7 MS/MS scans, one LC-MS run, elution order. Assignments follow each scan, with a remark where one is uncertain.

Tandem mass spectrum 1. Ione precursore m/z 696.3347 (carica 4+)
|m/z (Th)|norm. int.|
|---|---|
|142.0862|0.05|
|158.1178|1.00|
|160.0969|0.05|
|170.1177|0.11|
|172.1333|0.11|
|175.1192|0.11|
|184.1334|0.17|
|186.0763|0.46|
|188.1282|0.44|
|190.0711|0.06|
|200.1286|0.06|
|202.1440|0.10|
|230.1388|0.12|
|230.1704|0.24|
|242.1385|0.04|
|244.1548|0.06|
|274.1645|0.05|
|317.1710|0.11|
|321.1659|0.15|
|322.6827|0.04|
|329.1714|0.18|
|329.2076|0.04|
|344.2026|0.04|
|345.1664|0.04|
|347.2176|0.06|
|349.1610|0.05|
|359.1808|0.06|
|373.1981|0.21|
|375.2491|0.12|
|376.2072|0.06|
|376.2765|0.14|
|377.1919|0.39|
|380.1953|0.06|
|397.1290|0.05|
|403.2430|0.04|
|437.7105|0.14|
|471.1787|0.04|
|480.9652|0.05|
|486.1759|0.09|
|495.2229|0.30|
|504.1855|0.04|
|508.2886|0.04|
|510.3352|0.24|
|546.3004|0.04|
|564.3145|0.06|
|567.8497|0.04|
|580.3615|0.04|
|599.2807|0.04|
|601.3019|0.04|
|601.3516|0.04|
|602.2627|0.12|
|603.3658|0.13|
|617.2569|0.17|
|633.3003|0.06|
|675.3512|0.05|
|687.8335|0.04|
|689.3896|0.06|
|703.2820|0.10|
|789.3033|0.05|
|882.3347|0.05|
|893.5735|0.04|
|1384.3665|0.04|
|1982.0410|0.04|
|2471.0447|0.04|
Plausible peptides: {"[TMT6plex]-E[Methyl]RDDDDEDGDGDADGATGK[TMT6plex]K[TMT6plex]": 0.60, "[TMT6plex]-ERD[Methyl]DDDEDGDGDADGATGK[TMT6plex]K[TMT6plex]": 0.15, "[TMT6plex]-ER[Methyl]DDDDEDGDGDADGATGK[TMT6plex]K[TMT6plex]": 0.10, "another sequence or form": 0.15}
These differ only in where the modification sits.
Precursor neutral mass: 2781.310 Da
Peak annotations (best match): 376.2765 y(1) +K[TMT6plex] | 510.3352 y(6) 2+ | 567.8497 y(7) 2+ +D | 603.3658 y(8) 2+ +A | 689.3896 y(10) 2+ +GD | 322.6827 b(3) 2+ +[TMT6plex]-E[Methyl]RD | 380.1953 b(4) 2+ +D | 437.7105 b(5) 2+ +D | 495.2229 b(6) 2+ +D | 617.2569 b(8) 2+ +ED | 703.2820 b(10) 2+ +GD | 789.3033 b(12) 2+ +GD | 882.3347 b(14) 2+ +AD | 230.1704 tag ion

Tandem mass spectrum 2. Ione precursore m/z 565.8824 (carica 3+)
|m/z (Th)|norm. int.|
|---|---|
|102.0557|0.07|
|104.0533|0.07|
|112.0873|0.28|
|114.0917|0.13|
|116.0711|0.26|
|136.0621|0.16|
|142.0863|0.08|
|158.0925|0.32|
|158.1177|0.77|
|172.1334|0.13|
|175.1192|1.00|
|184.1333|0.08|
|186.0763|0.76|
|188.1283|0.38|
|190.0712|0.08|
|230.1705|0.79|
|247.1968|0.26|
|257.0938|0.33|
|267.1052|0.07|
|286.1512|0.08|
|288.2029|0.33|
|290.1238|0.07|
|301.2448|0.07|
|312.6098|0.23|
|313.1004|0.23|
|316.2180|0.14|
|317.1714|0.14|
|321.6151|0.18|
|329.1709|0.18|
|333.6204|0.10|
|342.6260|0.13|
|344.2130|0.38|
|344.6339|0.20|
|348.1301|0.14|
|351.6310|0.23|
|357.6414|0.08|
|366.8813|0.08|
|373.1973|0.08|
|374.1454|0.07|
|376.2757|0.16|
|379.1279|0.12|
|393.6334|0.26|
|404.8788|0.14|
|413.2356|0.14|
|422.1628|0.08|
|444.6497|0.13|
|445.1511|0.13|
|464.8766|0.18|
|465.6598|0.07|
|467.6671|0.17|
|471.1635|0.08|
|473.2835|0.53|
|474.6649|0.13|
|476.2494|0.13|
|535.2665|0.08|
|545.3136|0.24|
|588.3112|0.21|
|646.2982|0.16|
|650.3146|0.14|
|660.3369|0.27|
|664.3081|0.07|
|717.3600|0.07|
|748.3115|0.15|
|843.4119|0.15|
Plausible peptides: {"[TMT6plex]-NC[Carbamidomethyl]EDMDEC[Carbamidomethyl]SIR with a calcium ion in place of two protons (+37.947 Da); the site is not settled": 0.90}
Precursor neutral mass: 1694.625 Da
Peak annotations: 175.1192 y(1) +R | 288.2029 y(2) +I | 535.2665 y(4) +C[Carbamidomethyl]S | 351.6310 y(5) 2+ +E[Cation:Ca] | 474.6649 y(7) 2+ +MD | 344.2130 b(1) +[TMT6plex]-N | 748.3115 b(4) +C[Carbamidomethyl]ED | 158.0925 y(1)-NH3 | 342.6260 y(5)-H2O 2+ | 465.6598 y(7)-H2O 2+ | 316.2180 a(1) | 476.2494 a(2) | 102.0557 immonium E | 104.0533 immonium M | 112.0873 immonium R-NH3 | 230.1705 tag ion

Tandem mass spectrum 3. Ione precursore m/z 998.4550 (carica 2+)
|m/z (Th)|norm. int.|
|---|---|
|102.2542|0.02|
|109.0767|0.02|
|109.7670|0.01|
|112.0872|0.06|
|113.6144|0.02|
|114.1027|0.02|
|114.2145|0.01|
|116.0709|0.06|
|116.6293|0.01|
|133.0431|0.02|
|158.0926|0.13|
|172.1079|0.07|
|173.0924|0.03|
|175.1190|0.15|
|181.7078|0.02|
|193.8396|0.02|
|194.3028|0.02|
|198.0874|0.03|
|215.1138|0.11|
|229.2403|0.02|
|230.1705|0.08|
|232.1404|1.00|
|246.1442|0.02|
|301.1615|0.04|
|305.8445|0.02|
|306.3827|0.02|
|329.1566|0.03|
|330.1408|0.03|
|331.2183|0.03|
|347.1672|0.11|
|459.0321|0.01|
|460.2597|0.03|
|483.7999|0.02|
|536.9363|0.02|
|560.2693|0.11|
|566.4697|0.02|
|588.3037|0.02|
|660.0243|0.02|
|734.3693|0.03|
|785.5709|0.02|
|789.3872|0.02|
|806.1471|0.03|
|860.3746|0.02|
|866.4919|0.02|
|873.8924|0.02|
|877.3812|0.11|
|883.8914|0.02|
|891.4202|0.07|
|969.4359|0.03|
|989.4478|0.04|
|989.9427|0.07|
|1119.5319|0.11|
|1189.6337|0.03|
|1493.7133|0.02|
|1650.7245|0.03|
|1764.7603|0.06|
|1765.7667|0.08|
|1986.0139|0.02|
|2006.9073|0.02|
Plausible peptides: {"[TMT6plex]-TEC[Carbamidomethyl]RDIDEC[Carbamidomethyl]LQN[Deamidated]GR": 0.99}
Chemical formula: C75[13C]4H131N24[15N]O31S2 | Cleavages seen: 7 of 13 | Precursor neutral mass: 1994.895 Da
Peak annotations: 175.1190 y(1) +R | 232.1404 y(2) +G | 347.1672 y(3) +N[Deamidated] | 877.3812 y(7) | 331.2183 b(1) +[TMT6plex]-T | 460.2597 b(2) +E | 891.4202 b(5) +C[Carbamidomethyl]RD | 1119.5319 b(7) +ID | 560.2693 b(7) 2+ | 1764.7603 b(12) | 158.0926 y(1)-NH3 | 215.1138 y(2)-NH3 | 329.1566 y(3)-H2O | 330.1408 y(3)-NH3 | 873.8924 b(12)-H2O 2+ | 989.4478 precursor-H2O 2+ | 989.9427 precursor-NH3 2+ | 112.0872 immonium R-NH3 | 133.0431 immonium C(cam) | 230.1705 tag ion | 1765.7667 b(12) M+1

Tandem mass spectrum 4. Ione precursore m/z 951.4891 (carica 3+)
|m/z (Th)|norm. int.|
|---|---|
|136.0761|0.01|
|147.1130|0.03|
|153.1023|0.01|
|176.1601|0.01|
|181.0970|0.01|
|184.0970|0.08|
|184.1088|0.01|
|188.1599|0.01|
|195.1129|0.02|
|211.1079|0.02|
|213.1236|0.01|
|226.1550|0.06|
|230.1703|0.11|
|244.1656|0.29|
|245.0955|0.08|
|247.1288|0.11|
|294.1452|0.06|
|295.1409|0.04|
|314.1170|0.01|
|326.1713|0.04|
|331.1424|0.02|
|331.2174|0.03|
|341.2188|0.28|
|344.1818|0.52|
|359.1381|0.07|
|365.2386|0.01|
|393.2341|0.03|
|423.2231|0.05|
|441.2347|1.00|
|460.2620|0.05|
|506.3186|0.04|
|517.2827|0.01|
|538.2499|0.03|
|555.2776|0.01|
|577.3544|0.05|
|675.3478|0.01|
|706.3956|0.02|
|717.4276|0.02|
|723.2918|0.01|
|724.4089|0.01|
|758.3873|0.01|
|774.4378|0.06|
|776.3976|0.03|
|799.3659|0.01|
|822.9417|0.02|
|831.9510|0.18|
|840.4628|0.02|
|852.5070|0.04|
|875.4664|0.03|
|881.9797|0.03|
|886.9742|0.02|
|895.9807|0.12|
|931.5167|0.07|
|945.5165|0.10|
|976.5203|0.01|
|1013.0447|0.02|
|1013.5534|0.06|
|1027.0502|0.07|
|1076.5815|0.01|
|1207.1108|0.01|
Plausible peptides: {"[TMT6plex]-TEGGTTVTVK[Succinyl]DDQVYPM[Oxidation]NPPK[TMT6plex] with an M+1 precursor": 0.35, "another sequence or form": 0.65}
Precursor neutral mass: 2851.445 Da (M+1 peak)
Peak annotations: 331.2174 b(1) +[TMT6plex]-T | 460.2620 b(2) +E | 517.2827 b(3) +G | 675.3478 b(5) +GT | 776.3976 b(6) +T | 875.4664 b(7) +V | 976.5203 b(8) +T | 758.3873 b(6)-H2O | 136.0761 immonium Y | 230.1703 tag ion

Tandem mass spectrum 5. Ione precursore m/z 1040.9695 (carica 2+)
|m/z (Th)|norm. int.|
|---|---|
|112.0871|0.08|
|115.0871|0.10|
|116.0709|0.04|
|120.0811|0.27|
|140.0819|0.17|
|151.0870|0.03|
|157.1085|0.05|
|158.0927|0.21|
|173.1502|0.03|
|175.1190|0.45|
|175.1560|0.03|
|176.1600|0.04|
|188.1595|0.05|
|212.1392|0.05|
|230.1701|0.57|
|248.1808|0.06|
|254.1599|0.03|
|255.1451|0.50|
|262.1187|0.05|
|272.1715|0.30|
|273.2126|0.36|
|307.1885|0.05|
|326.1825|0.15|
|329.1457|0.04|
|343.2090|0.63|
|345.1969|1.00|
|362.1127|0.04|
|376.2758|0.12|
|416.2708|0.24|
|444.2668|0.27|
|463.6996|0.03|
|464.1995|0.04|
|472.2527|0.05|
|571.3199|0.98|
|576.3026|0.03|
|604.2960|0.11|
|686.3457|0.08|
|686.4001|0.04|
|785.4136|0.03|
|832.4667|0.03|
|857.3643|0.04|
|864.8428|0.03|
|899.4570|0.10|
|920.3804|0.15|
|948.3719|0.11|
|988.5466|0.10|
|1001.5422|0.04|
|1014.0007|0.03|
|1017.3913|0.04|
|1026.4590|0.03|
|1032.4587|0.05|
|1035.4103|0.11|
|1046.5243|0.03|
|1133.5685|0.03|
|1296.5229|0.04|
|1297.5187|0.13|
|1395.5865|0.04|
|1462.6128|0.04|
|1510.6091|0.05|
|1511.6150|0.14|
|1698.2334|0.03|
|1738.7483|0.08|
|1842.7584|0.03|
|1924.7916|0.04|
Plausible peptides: {"[TMT6plex]-DVC[Carbamidomethyl]D[Dehydrated]SC[Carbamidomethyl]SFNVDVEAPR": 0.75, "[TMT6plex]-DVC[Carbamidomethyl]DS[Dehydrated]C[Carbamidomethyl]SFNVDVEAPR": 0.15}
These differ only in where the modification sits.
Precursor neutral mass: 2079.924 Da
Peak annotations (best match): 175.1190 y(1) +R | 272.1715 y(2) +P | 343.2090 y(3) +A | 472.2527 y(4) +E | 571.3199 y(5) +V | 686.3457 y(6) +D | 785.4136 y(7) +V | 899.4570 y(8) +N | 1046.5243 y(9) +F | 1133.5685 y(10) +S | 345.1969 b(1) +[TMT6plex]-D | 444.2668 b(2) +V | 604.2960 b(3) +C[Carbamidomethyl] | 948.3719 b(6) +D[Dehydrated]SC[Carbamidomethyl] | 1035.4103 b(7) +S | 1296.5229 b(9) +FN | 1395.5865 b(10) +V | 1510.6091 b(11) +D | 157.1085 y(1)-H2O | 158.0927 y(1)-NH3 | 254.1599 y(2)-H2O | 255.1451 y(2)-NH3 | 326.1825 y(3)-NH3 | 1017.3913 b(7)-H2O | 416.2708 a(2) | 576.3026 a(3) | 920.3804 a(6) | 1032.4587 precursor-NH3 2+ | 262.1187 internal FN | 329.1457 internal NVD | 112.0871 immonium R-NH3 | 120.0811 immonium F | 230.1701 tag ion

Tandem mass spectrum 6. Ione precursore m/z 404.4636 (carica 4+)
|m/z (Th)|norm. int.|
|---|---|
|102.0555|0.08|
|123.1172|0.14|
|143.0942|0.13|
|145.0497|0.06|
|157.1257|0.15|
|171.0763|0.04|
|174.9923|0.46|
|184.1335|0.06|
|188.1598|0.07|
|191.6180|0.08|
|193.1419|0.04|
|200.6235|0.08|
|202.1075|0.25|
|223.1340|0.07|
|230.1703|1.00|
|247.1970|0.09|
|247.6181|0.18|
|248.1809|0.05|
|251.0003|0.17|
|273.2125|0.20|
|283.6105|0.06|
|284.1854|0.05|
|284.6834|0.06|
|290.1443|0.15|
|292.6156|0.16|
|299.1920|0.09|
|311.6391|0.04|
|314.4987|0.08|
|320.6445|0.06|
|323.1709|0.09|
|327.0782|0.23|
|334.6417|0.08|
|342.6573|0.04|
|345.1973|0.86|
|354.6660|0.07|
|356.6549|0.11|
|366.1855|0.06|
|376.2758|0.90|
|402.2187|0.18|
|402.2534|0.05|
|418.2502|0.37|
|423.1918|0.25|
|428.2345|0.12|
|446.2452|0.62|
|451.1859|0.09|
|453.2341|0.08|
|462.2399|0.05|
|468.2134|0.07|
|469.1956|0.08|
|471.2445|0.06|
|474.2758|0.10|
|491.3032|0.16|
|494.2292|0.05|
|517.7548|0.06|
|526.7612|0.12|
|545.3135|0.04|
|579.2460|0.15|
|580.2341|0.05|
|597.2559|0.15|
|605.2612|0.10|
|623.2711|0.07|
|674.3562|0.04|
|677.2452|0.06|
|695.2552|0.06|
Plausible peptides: {"[TMT6plex]-DTVEVALEDK[TMT6plex], carrying a calcium ion in place of two protons (+37.947 Da) at an undetermined site": 0.90}
Precursor neutral mass: 1613.825 Da
Peak annotations: 376.2758 y(1) +K[TMT6plex] | 491.3032 y(2) +D | 471.2445 y(6) 2+ | 345.1973 b(1) +[TMT6plex]-D | 446.2452 b(2) +T | 545.3135 b(3) +V | 674.3562 b(4) +E | 474.2758 y(2)-NH3 | 320.6445 y(3)-H2O 2+ | 462.2399 y(6)-H2O 2+ | 526.7612 y(7)-H2O 2+ | 428.2345 b(2)-H2O | 418.2502 a(2) | 451.1859 internal VALE[Cation:Ca] | 102.0555 immonium E | 230.1703 tag ion

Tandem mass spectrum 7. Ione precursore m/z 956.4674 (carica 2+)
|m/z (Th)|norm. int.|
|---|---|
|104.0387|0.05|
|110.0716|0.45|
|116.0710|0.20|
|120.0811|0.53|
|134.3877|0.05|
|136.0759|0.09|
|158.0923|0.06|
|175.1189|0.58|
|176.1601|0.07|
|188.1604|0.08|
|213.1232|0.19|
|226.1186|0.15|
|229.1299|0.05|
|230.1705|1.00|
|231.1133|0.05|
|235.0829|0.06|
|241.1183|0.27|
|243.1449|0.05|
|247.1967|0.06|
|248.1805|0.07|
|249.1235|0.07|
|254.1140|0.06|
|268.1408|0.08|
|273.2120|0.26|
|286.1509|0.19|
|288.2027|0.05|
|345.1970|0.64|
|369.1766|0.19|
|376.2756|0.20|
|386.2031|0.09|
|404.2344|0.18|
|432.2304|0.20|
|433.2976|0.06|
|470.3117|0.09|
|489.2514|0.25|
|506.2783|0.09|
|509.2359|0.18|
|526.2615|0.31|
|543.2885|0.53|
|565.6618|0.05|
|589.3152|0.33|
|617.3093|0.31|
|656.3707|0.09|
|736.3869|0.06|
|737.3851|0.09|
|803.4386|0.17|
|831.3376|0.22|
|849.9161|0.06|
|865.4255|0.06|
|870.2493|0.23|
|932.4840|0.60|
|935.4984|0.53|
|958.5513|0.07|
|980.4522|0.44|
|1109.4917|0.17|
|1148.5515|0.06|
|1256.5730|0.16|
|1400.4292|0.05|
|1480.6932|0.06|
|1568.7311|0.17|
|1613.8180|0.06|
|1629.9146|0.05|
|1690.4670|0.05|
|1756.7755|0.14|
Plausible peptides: {"[TMT6plex]-DSGQFTDEFLPE[Methyl]QR": 0.90}
Chemical formula: C81[13C]4H127N20[15N]O29 | Cleavages seen: 11 of 13 | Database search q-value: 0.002 | Precursor neutral mass: 1910.920 Da
Peak annotations: 175.1189 y(1) +R | 543.2885 y(4) +PE[Methyl]Q | 656.3707 y(5) +L | 803.4386 y(6) +F | 932.4840 y(7) +E | 1148.5515 y(9) +TD | 1480.6932 y(12) +GQF | 345.1970 b(1) +[TMT6plex]-D | 432.2304 b(2) +S | 489.2514 b(3) +G | 617.3093 b(4) +Q | 865.4255 b(6) +FT | 980.4522 b(7) +D | 1109.4917 b(8) +E | 1256.5730 b(9) +F | 158.0923 y(1)-NH3 | 286.1509 y(2)-NH3 | 526.2615 y(4)-NH3 | 404.2344 a(2) | 589.3152 a(4) | 213.1232 internal PE[Methyl]-CO | 231.1133 internal FT-H2O | 241.1183 internal PE[Methyl] | 249.1235 internal FT | 369.1766 internal PE[Methyl]Q | 120.0811 immonium F | 230.1705 tag ion

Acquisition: The sample originates from Mus musculus. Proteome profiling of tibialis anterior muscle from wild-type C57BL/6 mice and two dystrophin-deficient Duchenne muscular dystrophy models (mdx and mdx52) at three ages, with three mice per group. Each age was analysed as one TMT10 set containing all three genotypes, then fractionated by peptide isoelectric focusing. Sample conditions: strain: C57BL/6 background; material: tibialis anterior muscle; health: mixed: healthy and Duchenne muscular dystrophy models; multiplexed genotypes: wild type, mdx, mdx52 (3 mice each); fraction: IEF fraction 11. Protease: trypsin. Fragment spectra were generated by HCD and measured on Q Exactive.